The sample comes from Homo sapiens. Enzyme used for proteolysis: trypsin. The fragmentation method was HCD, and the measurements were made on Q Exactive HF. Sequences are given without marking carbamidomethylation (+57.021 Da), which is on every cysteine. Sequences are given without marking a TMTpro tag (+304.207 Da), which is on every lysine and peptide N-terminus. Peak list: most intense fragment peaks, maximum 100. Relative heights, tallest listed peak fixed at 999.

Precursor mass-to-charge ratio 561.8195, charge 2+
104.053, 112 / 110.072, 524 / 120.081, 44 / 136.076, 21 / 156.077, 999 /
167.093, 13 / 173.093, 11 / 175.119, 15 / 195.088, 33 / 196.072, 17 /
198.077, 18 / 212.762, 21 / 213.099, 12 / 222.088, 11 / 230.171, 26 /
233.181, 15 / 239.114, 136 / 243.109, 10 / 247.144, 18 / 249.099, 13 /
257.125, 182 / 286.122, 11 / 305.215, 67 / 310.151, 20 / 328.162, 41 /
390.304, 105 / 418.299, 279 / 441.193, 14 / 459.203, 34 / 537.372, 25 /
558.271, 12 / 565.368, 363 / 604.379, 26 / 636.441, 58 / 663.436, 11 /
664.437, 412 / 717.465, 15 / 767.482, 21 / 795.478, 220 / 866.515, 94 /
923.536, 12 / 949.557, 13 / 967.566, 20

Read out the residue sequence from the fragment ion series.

The 2+ precursor at m/z 561.8195 corresponds to a neutral mass of 1121.624 Da.

y ladder, starting at 19.018 for water plus a proton, read from the C-terminus:
y1 156.077: +137.059 = H
y2 257.125: +101.048 = T
y3 328.162: +71.037 = A
y4 459.203: +131.041 = M
y5 558.271: +99.068 = V
Gap from the last y ion to MH+: 564.36 = perhaps F + L/I, after taking off the terminal +304.21 (order unknown)

Take a proton (1.007) as the start and read the b series from the N-terminus:
b1 418.299: +417.292 = L/I with the terminal +304.21
b2 565.368: +147.069 = F
b3 664.437: +99.069 = V
b4 795.478: +131.041 = M
b5 866.515: +71.037 = A
b6 967.566: +101.051 = T
The last b ion falls 137.06 short of MH+ minus water, which corresponds to H

The matched sequence, IFVMATH, has a theoretical mass of 1121.623 Da. The masses do not tell L from I, so that choice is not read from the ladders.

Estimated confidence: confident, 99%
Annotation:
| m/z | ion |
|---|---|
| 104.053 | Imm-M |
| 110.072 | Imm-H |
| 120.081 | Imm-F |
| 156.077 | y1 |
| 173.093 | int(AT) |
| 239.114 | y2-H2O |
| 247.144 | int(FV) |
| 257.125 | y2 |
| 305.215 | cleaved tag |
| 310.151 | y3-H2O |
| 328.162 | y3 |
| 390.304 | a1 |
| 418.299 | b1 |
| 441.193 | y4-H2O |
| 459.203 | y4 |
| 537.372 | a2 |
| 558.271 | y5 |
| 565.368 | b2 |
| 636.441 | a3 |
| 664.437 | b3 |
| 767.482 | a4 |
| 795.478 | b4 |
| 866.515 | b5 |
| 949.557 | b6-H2O |
| 967.566 | b6 |